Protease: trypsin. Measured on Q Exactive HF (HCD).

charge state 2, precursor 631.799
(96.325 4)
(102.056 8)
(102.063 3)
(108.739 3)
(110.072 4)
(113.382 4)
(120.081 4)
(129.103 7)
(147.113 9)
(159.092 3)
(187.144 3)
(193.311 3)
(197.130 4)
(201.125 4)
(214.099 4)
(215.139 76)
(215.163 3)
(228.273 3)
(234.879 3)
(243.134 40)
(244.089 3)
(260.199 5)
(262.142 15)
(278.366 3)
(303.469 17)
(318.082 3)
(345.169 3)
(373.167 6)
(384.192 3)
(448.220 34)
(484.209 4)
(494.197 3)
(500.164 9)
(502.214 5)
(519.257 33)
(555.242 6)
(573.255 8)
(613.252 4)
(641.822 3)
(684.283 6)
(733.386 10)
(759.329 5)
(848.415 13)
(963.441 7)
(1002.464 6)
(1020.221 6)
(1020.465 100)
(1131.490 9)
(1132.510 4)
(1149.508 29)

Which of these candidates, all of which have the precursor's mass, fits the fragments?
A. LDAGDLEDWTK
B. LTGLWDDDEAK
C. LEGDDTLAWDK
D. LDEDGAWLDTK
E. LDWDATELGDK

Chosen: C (LEGDDTLAWDK).

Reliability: confident, 99%
Explained peaks:
y9	1020.465
a2	215.139
b2	243.134
y3	448.220
y4	519.257
y10	1149.508
y2	262.142
y7	848.415
y6	733.386
y10-H2O	1131.490
y1	147.113
immonium E	102.056
y1-H2O	129.103
y8	963.441
b6-H2O	613.252
immonium W	159.092